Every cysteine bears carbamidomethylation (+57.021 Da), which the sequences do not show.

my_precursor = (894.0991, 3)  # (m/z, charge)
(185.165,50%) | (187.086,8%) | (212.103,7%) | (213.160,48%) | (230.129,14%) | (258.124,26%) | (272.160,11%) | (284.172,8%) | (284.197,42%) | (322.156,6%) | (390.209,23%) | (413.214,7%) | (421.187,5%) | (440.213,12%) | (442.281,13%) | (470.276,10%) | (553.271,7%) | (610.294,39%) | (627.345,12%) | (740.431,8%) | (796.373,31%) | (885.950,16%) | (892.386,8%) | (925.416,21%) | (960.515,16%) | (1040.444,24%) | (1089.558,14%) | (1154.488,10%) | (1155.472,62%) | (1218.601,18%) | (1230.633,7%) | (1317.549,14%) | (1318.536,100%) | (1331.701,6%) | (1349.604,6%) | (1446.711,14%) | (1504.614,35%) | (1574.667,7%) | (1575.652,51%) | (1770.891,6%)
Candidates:
1) LGTMGEYGTPNIDIEEGYITIEHK (90%)
Error: +0.6 ppm
Share of listed intensity explained: 17%
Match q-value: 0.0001
From protein: Sulfolipid biosynthesis protein SqdB (sqdB, P73128)
Organism: Synechocystis sp.
Precursor neutral mass: 2679.275 Da
Stretches of unproven order: L1-T3, M4-T9, P10-I12, G17-Y18, T20-I21, H23-K24
Fragment annotation: 284.17 = y2+ | 413.21 = y3+ | 627.35 = y5+ | 740.43 = y6+ | 960.52 = y8+ | 1089.56 = y9+ | 1218.60 = y10+ | 1446.71 = y12+ | 1770.89 = y15+ | 885.95 = y15++ | 272.16 = b3+ | 1349.60 = b13+ | 892.39 = b9-H2O+

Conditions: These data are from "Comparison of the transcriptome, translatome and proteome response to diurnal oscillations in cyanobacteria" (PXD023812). The sample originates from Synechocystis sp. PCC 6803 substr. GT-I. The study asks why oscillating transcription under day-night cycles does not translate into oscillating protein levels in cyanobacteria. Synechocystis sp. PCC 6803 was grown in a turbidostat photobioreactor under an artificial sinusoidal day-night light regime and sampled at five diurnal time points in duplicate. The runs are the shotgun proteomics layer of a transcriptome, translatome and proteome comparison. Sample conditions: strain: PCC 6803 substrain GT-I; material: cells; medium: BG-11; setting: turbidostat photobioreactor, artificial day-night light regime, 7% CO2. The digest was prepared with trypsin. How were the spectra acquired? On Q Exactive HF, using HCD.